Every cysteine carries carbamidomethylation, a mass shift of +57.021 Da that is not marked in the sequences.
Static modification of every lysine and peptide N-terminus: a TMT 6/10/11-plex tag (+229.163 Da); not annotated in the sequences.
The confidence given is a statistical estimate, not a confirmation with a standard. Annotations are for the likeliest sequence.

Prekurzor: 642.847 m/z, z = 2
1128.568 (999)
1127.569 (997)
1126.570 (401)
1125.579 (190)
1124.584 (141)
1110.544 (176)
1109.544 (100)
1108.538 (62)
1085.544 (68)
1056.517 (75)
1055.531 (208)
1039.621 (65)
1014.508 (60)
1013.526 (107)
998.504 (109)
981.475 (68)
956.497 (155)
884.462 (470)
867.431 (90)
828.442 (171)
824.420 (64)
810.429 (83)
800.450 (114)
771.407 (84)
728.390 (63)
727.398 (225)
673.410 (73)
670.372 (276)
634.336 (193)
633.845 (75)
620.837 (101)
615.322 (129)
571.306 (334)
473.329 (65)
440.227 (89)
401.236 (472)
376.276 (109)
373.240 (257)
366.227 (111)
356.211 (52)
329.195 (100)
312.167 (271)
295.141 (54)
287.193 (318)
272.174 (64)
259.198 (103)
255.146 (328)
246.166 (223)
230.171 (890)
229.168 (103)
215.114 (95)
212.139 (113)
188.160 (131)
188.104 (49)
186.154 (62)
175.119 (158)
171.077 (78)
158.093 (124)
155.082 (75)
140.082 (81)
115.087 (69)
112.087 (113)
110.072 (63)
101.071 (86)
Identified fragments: 175.12 y1+, 272.17 y2+, 329.20 y3+, 615.32 y6+, 771.41 y8+, 884.46 y9+, 998.50 y10+, 287.19 b1+, 401.24 b2+, 571.31 b4+, 670.37 b5+, 727.40 b6+, 828.44 b7+, 956.50 b8+, 1013.53 b9+, 158.09 y1-NH3+, 255.15 y2-NH3+, 312.17 y3-NH3+, 440.23 y4-NH3+, 867.43 y9-NH3+, 981.48 y10-NH3+, 810.43 b7-H2O+, 259.20 a1+, 373.24 a2+, 800.45 a7+, 633.85 precursor-H2O++, 634.34 precursor-NH3++, 155.08 int. GP, 171.08 int. P[Oxidation]G, 101.07 Imm-Q, 112.09 Imm-R-NH3, 230.17 whole tag
Peptide: GNP[Oxidation]GVGTQGPR
Confidence in the match: probable
Theoretical neutral mass: 1283.6785 Da
Intensity explained: 54%
Bond coverage: 10 of 10
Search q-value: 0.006
Measured neutral mass: 1283.679 Da

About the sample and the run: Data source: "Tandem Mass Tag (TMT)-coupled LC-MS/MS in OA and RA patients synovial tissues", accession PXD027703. The origin of the sample is Homo sapiens. Synovial tissue lysed in SDT buffer (SDS, Tris, DTT), trypsin digestion, TMT labelling, high pH reversed-phase fractionation into fractions, LC-MS/MS on Q Exactive. The sample: run type: fraction series; material: synovial tissue; mixed groups: rheumatoid arthritis pools and osteoarthritis pools; extract: high pH reversed-phase peptide fraction. The proteins underwent trypsin digestion. Fragment spectra were generated by HCD and measured on Q Exactive.